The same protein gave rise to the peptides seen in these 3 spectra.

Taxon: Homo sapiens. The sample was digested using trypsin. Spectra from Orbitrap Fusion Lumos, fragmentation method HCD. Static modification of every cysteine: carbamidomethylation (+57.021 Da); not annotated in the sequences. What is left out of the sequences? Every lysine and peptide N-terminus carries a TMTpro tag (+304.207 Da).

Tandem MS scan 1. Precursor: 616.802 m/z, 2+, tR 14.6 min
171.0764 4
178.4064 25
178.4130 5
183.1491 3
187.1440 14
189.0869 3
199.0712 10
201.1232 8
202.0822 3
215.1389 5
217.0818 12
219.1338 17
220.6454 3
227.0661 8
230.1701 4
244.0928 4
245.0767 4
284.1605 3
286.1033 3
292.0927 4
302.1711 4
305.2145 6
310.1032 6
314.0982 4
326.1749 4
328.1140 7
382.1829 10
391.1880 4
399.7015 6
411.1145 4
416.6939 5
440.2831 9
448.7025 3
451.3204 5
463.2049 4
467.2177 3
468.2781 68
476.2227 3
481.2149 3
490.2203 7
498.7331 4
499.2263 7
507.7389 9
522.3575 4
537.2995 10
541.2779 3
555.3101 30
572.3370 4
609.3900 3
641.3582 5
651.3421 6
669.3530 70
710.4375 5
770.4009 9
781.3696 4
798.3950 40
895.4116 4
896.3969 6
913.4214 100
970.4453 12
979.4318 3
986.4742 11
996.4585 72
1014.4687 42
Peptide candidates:
#1 YSNEDTLS | 99%
Labelled peaks:
  219.1338 y2+
  468.2781 b1+
  555.3101 b2+
  669.3530 b3+
  798.3950 b4+
  913.4214 b5+
  1014.4687 b6+
  201.1232 y2-H2O+
  302.1711 y3-H2O+
  537.2995 b2-H2O+
  651.3421 b3-H2O+
  781.3696 b4-NH3+
  895.4116 b5-H2O+
  896.3969 b5-NH3+
  996.4585 b6-H2O+
  440.2831 a1+
  641.3582 a3+
  770.4009 a4+
  986.4742 a6+
  187.1440 internal TL-CO
  189.0869 internal DT-CO
  199.0712 internal DT-H2O
  202.0822 internal SN
  215.1389 internal TL
  217.0818 internal DT
  227.0661 internal ED-H2O
  244.0928 internal NE
  245.0767 internal ED
  305.2145 intact tag

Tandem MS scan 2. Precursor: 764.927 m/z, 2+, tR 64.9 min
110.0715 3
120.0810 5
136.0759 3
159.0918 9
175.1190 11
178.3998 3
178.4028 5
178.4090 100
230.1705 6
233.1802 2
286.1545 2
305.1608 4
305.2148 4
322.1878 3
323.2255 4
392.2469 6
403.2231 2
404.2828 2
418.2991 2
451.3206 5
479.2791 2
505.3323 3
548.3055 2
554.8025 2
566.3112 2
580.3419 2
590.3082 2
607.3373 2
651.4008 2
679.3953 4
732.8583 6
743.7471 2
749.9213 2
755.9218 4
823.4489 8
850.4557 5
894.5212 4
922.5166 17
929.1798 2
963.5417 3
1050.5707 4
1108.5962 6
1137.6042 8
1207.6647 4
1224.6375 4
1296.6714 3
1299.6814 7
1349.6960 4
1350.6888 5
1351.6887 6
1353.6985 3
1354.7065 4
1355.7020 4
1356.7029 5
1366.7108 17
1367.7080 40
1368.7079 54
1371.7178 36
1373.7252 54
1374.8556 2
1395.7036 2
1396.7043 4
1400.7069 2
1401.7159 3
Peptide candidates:
#1 SSSISGVWVFR | 99%
Labelled peaks:
  175.1190 y1+
  322.1878 y2+
  607.3373 y4+
  850.4557 y7+
  963.5417 y8+
  1050.5707 y9+
  1137.6042 y10+
  392.2469 b1+
  479.2791 b2+
  566.3112 b3+
  679.3953 b4+
  823.4489 b6+
  922.5166 b7+
  1108.5962 b8+
  1207.6647 b9+
  305.1608 y2-NH3+
  590.3082 y4-NH3+
  548.3055 b3-H2O+
  651.4008 a4+
  894.5212 a7+
  755.9218 p-H2O++
  120.0810 imm. F
  159.0918 imm. W
  305.2148 intact tag

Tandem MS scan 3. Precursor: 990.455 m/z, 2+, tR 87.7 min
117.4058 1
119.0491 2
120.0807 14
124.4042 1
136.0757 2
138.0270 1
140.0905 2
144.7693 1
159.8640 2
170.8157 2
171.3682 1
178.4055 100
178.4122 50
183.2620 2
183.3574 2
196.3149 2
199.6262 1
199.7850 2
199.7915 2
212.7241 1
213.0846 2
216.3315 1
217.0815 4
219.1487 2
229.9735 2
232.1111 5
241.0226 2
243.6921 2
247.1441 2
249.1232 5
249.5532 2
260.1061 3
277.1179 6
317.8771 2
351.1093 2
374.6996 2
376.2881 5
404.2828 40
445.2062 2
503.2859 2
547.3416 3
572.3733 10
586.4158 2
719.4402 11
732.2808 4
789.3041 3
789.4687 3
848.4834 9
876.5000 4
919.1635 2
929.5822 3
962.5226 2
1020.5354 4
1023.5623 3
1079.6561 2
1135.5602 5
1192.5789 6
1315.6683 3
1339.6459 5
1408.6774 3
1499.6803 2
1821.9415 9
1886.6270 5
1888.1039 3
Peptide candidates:
#1 VPAFEGDDGFCVFES | 99%
Labelled peaks:
  404.2828 b1+
  572.3733 b3+
  719.4402 b4+
  848.4834 b5+
  1020.5354 b7+
  1135.5602 b8+
  1192.5789 b9+
  1339.6459 b10+
  1499.6803 b11+
  217.0815 y2-H2O+
  376.2881 a1+
  445.2062 internal PAFE
  120.0807 imm. F

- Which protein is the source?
  Elongation factor 1-gamma (EEF1G, P26641).

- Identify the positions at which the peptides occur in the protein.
  VPAFEGDDGFCVFES (58-72), YSNEDTLS (297-304), SSSISGVWVFR (368-378).

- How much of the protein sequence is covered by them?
  Sequence coverage: 34/437 residues, 8%.